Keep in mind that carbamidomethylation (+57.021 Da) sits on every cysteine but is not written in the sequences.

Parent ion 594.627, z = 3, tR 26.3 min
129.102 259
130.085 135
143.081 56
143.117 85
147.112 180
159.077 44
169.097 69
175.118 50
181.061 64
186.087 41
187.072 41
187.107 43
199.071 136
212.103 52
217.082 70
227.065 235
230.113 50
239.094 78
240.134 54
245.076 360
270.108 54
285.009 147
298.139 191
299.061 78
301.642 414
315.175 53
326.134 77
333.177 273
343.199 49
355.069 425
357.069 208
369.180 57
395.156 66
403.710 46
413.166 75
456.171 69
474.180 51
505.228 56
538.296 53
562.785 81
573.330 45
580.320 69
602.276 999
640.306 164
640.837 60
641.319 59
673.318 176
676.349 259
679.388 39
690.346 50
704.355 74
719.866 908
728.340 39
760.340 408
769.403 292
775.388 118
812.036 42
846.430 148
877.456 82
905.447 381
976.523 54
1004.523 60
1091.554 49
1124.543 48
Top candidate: EDVSARPPAVSAPGDGEK [99%]
Formula: C74H120N22O29
Calculated mass: 1780.8592 Da
Intensity explained: 70%
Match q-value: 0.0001
Source protein: Dynamin-related protein DRPB (TGGT1_321620, A0A125YT61)
Position in protein: 6-23
Species: Toxoplasma gondii
Neutral mass: 1780.859 Da
Order not fixed by the main ion series: E1-D2, P7-V10, G14-D15, G16-E17
Assignments: 602.276 -> y6 | 719.866 -> y15^2 | 301.642 -> y6^2 | 760.340 -> y8 | 905.447 -> b9-H2O | 245.076 -> b2 | 769.403 -> y16^2 | 333.177 -> y3 | 129.102 -> y1-H2O | 676.349 -> y14^2 | 227.065 -> b2-H2O | 147.112 -> y1 | 673.318 -> y7 | 640.306 -> b6-H2O | 130.085 -> y1-NH3 | 562.785 -> y12^2 | 326.134 -> b3-H2O | 413.166 -> b4-H2O | 217.082 -> a2 | 169.097 -> internal-PA | 456.171 -> internal-PGDGE | 640.837 -> y13^2 | 1004.523 -> b10-H2O | 369.180 -> b7-H2O^2 | 505.228 -> y5 | 270.108 -> internal-PGD | 315.175 -> internal-SAR | 1091.554 -> b11-H2O | 1124.543 -> y12 | 159.077 -> internal-SA | 187.107 -> internal-VS | 187.072 -> internal-GE

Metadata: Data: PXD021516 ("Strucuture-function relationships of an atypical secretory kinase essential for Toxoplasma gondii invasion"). The sample material stems from Toxoplasma gondii GT1. The proteins underwent trypsin digestion. Analysis was carried out on Q Exactive Plus.